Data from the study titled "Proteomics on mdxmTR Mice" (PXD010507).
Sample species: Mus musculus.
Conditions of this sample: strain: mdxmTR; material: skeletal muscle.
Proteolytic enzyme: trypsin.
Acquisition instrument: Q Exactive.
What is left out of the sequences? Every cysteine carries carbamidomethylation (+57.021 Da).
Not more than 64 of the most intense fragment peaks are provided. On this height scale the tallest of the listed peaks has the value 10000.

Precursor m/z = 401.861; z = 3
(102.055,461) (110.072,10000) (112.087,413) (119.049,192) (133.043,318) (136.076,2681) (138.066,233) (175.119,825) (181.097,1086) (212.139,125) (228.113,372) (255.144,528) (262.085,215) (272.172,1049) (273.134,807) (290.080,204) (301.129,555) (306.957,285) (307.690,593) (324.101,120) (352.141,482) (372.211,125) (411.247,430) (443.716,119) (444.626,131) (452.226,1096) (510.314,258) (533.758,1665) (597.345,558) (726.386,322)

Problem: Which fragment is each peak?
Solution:
- 175.12: y1
- 272.17: y2
- 307.69: y5 2+
- 372.21: y6 2+
- 452.23: y7 2+
- 533.76: y8 2+
- 301.13: b2
- 255.14: y2-NH3
- 411.25: y3-NH3
- 510.31: y4-NH3
- 597.35: y5-NH3
- 726.39: y6-NH3
- 443.72: y7-NH3 2+
- 273.13: a2
- 262.09: internal CE-CO
- 290.08: internal CE
- 324.10: internal YC
- 102.06: Imm-E
- 110.07: Imm-H
- 112.09: Imm-R-NH3
- 133.04: Imm-C(cam)
- 136.08: Imm-Y

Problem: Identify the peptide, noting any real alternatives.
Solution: HYCESVRPR
ID confidence: secure

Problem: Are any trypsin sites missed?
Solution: No.

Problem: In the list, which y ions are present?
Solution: y1, y2, y5, y6, y7 and y8.